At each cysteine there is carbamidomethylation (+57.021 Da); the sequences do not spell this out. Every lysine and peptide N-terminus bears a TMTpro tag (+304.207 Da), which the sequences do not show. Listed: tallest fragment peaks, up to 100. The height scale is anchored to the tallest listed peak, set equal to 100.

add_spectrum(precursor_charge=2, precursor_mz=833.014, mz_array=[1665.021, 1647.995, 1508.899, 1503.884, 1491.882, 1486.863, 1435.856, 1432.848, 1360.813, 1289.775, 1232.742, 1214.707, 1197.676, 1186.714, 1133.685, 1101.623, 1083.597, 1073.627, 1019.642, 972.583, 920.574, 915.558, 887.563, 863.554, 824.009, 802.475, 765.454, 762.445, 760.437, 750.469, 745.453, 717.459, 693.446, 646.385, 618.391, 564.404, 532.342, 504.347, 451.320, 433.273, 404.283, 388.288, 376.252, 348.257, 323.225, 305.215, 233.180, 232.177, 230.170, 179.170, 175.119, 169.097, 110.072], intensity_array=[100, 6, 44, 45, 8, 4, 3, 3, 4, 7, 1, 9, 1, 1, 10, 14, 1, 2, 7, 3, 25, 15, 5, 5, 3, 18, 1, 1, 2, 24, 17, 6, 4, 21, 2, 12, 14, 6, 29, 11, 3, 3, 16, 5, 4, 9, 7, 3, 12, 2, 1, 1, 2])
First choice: AGVNVGIGEIK
Confidence: very high, 99%
PTMs: only the fixed ones | Explained intensity: 71% | Cleavages seen: 10 of 10 | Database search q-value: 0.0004 | Source protein: Protein wntless homolog (WLS, A0A9F5J6G8) | Organism: Python bivittatus | Order taken from the database: none
Marked peaks: 305.215 intact tag; 348.257 a(1); 376.252 b(1); 433.273 b(2); 451.320 y(1); 504.347 a(3); 532.342 b(3); 564.404 y(2); 618.391 a(4); 646.385 b(4); 693.446 y(3); 717.459 a(5); 745.453 b(5); 750.469 y(4); 802.475 b(6); 824.009 prec-H2O^2; 863.554 y(5); 887.563 a(7); 915.558 b(7); 920.574 y(6); 972.583 b(8); 1019.642 y(7); 1073.627 a(9); 1101.623 b(9); 1133.685 y(8); 1186.714 a(10); 1197.676 b(10)-NH3; 1214.707 b(10); 1289.775 y(10); 1665.021 prec

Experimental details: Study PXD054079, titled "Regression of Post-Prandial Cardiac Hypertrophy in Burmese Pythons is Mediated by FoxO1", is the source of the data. The sample was sourced from Python bivittatus. Recorded for this sample: material: heart ventricle tissue; mixed: pooled feeding timepoints (TMT multiplex). Digestion of the proteins employed trypsin. Acquired on Q Exactive HF-X. Note that fragments of known charge are reported as if singly charged.